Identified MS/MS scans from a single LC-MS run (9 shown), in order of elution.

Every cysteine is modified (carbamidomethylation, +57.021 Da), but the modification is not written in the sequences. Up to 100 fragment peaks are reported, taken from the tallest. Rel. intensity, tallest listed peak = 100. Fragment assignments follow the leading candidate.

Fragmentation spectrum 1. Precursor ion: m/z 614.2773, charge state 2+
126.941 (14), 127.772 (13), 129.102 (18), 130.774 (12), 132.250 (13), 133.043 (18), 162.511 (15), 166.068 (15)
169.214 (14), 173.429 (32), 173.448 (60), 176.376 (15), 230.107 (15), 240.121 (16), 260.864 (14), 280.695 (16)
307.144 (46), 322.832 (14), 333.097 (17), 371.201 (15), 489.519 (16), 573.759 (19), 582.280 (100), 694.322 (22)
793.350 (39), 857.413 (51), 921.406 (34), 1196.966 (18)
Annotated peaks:
- y(1)-H2O, 129.102
- C(cam) immonium, 133.043
- y(2), 307.144
- prec-CH4SO²⁺, 582.280
- y(6), 694.322
- b(7), 793.350
- b(8)-CH4SO, 857.413
- b(8), 921.406
Proposed peptides:
1. REM[+15.9949]TTSAQCK, 90%
Modified residues: oxidation on M3 | Theoretical neutral mass: 1226.5384 Da | Precursor error: +1.4 ppm | Matched intensity: 47% | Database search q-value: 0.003 | From protein: Pericentriolar material 1 protein (Pcm1, Q9R0L6) | Neutral mass: 1226.540 Da | Stretches of unproven order: R1-T4, T5-A7, C9-K10

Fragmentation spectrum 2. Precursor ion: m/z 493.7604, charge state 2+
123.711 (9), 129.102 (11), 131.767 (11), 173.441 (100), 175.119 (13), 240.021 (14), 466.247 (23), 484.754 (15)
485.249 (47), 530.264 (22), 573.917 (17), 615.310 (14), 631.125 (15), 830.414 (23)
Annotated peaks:
- y(1), 175.119
- prec-H2O²⁺, 484.754
- prec-NH3²⁺, 485.249
- b(6), 530.264
- y(6), 615.310
- y(9), 830.414
Proposed peptides:
1. RGASASPQGR, 90%
Modified residues: none | Theoretical neutral mass: 985.5053 Da | Precursor error: +0.9 ppm | Matched intensity: 40% | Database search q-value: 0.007 | From protein: Serine/arginine repetitive matrix protein 1 (Srrm1, Q52KI8) | Neutral mass: 985.506 Da | Stretches of unproven order: G2-S4, A5-S6, P7-G9

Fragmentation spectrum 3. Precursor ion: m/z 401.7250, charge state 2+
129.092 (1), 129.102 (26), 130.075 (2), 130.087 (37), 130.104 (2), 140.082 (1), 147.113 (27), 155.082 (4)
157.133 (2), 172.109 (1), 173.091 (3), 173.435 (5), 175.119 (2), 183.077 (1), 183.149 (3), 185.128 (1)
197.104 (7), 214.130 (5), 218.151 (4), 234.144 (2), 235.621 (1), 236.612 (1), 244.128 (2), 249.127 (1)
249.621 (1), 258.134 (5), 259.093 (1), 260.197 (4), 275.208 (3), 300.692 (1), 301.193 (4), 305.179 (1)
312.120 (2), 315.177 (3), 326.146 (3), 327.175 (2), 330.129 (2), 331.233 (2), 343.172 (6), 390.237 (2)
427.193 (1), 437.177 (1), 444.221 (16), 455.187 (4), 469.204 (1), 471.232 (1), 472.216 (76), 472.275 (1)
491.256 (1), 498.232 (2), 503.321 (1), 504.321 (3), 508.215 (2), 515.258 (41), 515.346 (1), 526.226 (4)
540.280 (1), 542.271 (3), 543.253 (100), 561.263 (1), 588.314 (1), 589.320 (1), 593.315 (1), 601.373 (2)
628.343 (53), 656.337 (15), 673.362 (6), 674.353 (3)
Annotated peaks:
- y(1)-H2O, 129.102
- y(1)-NH3, 130.087
- y(1)-H2O+i, 130.104
- y(1), 147.113
- internal AI-CO, 157.133
- internal AI, 185.128
- b(2)-NH3, 197.104
- b(2), 214.130
- b(4)²⁺, 236.612
- internal EE, 259.093
- y(2), 260.197
- internal EEA-H2O, 312.120
- a(3), 315.177
- b(3)-NH3, 326.146
- internal EEA, 330.129
- y(3), 331.233
- b(3), 343.172
- a(4), 444.221
- b(4)-NH3, 455.187
- b(4), 472.216
- a(5), 515.258
- b(5)-NH3, 526.226
- b(5), 543.253
- y(5), 589.320
- a(6), 628.343
- b(6), 656.337
Proposed peptides:
1. GREEAIK, 99%
Modified residues: none | Theoretical neutral mass: 801.4345 Da | Precursor error: +1.2 ppm | Matched intensity: 84% | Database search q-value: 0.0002 | From protein: Myosin-11 (Myh11, O08638) | Neutral mass: 801.435 Da | Stretches of unproven order: G1-R2

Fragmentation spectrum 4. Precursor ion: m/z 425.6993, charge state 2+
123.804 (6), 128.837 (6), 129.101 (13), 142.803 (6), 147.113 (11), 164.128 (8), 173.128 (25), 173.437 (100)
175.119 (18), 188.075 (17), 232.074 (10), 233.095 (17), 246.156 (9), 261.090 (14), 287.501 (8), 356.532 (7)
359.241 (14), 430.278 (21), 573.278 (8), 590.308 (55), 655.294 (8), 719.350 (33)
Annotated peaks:
- y(1), 175.119
- internal CA, 232.074
- a(2), 233.095
- y(2), 246.156
- b(2), 261.090
- y(3), 359.241
- y(4), 430.278
- y(5)-NH3, 573.278
- y(5), 590.308
- y(6), 719.350
Proposed peptides:
1. MECALAR, 99%
Modified residues: only the fixed ones | Theoretical neutral mass: 849.3837 Da | Precursor error: +0.4 ppm | Matched intensity: 48% | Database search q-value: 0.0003 | From protein: Alanine- and arginine-rich domain-containing protein (Aard, Q811W1) | Neutral mass: 849.384 Da | Stretches of unproven order: none

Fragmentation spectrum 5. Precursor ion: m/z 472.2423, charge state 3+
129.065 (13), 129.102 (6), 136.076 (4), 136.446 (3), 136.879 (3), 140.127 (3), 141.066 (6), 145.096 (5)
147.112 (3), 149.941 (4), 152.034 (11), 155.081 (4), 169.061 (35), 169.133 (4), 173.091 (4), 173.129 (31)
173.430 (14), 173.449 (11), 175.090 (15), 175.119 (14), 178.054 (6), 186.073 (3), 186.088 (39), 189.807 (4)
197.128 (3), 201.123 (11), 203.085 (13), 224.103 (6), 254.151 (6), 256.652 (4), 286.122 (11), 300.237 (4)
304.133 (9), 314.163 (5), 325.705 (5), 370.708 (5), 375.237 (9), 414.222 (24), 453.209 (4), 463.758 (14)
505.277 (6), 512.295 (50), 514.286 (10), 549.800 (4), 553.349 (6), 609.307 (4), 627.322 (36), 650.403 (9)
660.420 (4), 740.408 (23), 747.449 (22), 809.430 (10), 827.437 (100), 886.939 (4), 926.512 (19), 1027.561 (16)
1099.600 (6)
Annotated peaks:
- internal AT-CO, 145.096
- internal AT-H2O, 155.081
- b(2)-NH3, 169.061
- internal AT, 173.091
- internal TV-CO, 173.129
- internal MA-CO, 175.090
- y(1), 175.119
- b(2), 186.088
- internal TV, 201.123
- internal MA, 203.085
- y(4)²⁺, 256.652
- internal MAT-H2O, 286.122
- internal MAT, 304.133
- y(5)²⁺, 314.163
- y(6)²⁺, 370.708
- y(3), 375.237
- y(7)²⁺, 414.222
- internal SLDH, 453.209
- y(8)²⁺, 463.758
- y(9)-H2O²⁺, 505.277
- y(4), 512.295
- y(9)²⁺, 514.286
- y(10)²⁺, 549.800
- y(5)-H2O, 609.307
- y(5), 627.322
- y(6), 740.408
- y(7)-H2O, 809.430
- y(7), 827.437
- y(8), 926.512
- y(9), 1027.561
Proposed peptides:
1. GQMATVSLDHTVR, 99%
Modified residues: none | Theoretical neutral mass: 1413.7034 Da | Precursor error: +1.1 ppm | Matched intensity: 76% | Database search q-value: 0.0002 | From protein: WD repeat-containing protein 90 (Wdr90, Q6ZPG2) | Neutral mass: 1413.705 Da | Stretches of unproven order: G1-Q2, T11-V12

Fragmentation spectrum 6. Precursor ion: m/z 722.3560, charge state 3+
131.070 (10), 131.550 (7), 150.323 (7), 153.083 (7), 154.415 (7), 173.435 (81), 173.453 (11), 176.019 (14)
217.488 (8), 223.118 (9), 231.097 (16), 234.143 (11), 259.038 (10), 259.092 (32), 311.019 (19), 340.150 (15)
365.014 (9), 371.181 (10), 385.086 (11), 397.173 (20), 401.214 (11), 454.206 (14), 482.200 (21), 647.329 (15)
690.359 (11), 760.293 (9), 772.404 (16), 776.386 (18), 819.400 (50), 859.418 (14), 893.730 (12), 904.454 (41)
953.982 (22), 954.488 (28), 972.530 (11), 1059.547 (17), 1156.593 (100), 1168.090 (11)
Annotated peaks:
- a(2), 231.097
- b(2), 259.092
- b(3)-H2O, 340.150
- b(4)-H2O, 397.173
- y(3), 401.214
- y(13)²⁺, 647.329
- y(8), 772.404
- y(17)²⁺, 819.400
- y(9), 859.418
- y(19)²⁺, 904.454
- y(20)²⁺, 953.982
- y(10)-H2O, 954.488
- y(10), 972.530
- y(11), 1059.547
- y(12), 1156.593
Proposed peptides:
1. EEVGISGAEHPSLSGSAGVPER, 90%
Modified residues: none | Theoretical neutral mass: 2164.0396 Da | Precursor error: +3.0 ppm | Matched intensity: 56% | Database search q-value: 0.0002 | From protein: Centrosome and spindle pole associated protein 1 (Cspp1, B2RX88) | Neutral mass: 2164.046 Da | Stretches of unproven order: G4-I5, S6-E9, G15-V19, P20-R22

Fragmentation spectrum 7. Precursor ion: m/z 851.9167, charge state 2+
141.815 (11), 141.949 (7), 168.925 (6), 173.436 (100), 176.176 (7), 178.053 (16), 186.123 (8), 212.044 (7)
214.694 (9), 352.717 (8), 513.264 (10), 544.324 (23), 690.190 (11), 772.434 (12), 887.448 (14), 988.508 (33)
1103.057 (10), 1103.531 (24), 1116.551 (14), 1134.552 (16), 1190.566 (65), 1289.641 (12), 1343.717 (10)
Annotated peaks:
- b(5), 513.264
- y(4), 544.324
- y(6), 772.434
- y(7), 887.448
- y(8), 988.508
- y(9), 1103.531
- y(10), 1190.566
- y(11), 1289.641
Proposed peptides:
1. IGENVSDTDLDLQQR, 99%
Modified residues: none | Theoretical neutral mass: 1701.8170 Da | Precursor error: +1.1 ppm | Matched intensity: 45% | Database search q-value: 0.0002 | From protein: Gamma-tubulin complex component 6 (Tubgcp6, G5E8P0) | Neutral mass: 1701.819 Da | Stretches of unproven order: I1-N4, L10-D11, L12-R15

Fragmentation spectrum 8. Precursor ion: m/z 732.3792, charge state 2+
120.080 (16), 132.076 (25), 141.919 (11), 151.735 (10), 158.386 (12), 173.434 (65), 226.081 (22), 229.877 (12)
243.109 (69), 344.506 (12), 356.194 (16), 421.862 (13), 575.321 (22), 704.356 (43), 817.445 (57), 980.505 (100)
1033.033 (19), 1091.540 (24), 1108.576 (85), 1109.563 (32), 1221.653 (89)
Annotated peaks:
- b(2)-NH3, 226.081
- b(2), 243.109
- b(3), 356.194
- y(5), 575.321
- y(6), 704.356
- y(7), 817.445
- y(8), 980.505
- y(9)-NH3, 1091.540
- y(9), 1108.576
- y(10), 1221.653
Proposed peptides:
1. NQLQYLEESAIR, 99%
Modified residues: none | Theoretical neutral mass: 1462.7416 Da | Precursor error: +1.5 ppm | Matched intensity: 70% | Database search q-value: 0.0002 | From protein: Outer dynein arm-docking complex subunit 3 (ODAD3, Q8BSN3) | Neutral mass: 1462.744 Da | Stretches of unproven order: N1-Q2, E8-R12

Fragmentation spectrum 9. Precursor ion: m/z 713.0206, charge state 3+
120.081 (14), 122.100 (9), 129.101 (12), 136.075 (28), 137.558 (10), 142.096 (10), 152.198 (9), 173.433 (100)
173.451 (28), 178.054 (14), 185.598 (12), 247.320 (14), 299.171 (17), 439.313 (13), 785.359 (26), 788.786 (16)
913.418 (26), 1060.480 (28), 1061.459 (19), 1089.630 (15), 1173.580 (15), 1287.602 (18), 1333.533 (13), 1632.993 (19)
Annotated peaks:
- F immonium, 120.081
- Y immonium, 136.075
- internal NAL, 299.171
- y(6), 785.359
- y(7), 913.418
- y(8), 1060.480
- y(9), 1173.580
- y(10), 1287.602
Proposed peptides:
1. VAYNALFANLFQEDTHQR, 90%
Modified residues: none | Theoretical neutral mass: 2136.0389 Da | Precursor error: +0.5 ppm | Matched intensity: 35% | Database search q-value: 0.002 | From protein: Gamma-tubulin complex component 6 (Tubgcp6, G5E8P0) | Neutral mass: 2136.040 Da | Stretches of unproven order: V1-A8, E13-R18

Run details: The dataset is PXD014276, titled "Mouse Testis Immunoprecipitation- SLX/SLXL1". The sample analysed here came from Mus musculus. Immunoprecipitation of SLX/SLXL1 from mouse testis lysate followed by mass spectrometry. Testes from wild type, Slx knockout, Slxl1 knockout and double knockout males were compared to identify interacting proteins. Testis lysate IP with SLX/SLXL1 antibody on protein A Dynabeads, on-bead trypsin digestion, C18 desalting, nano LC (C18 50 cm, 180 min gradient), Orbitrap Fusion, data-dependent CID. The peptides result from digestion with trypsin. Fragmentation used: HCD.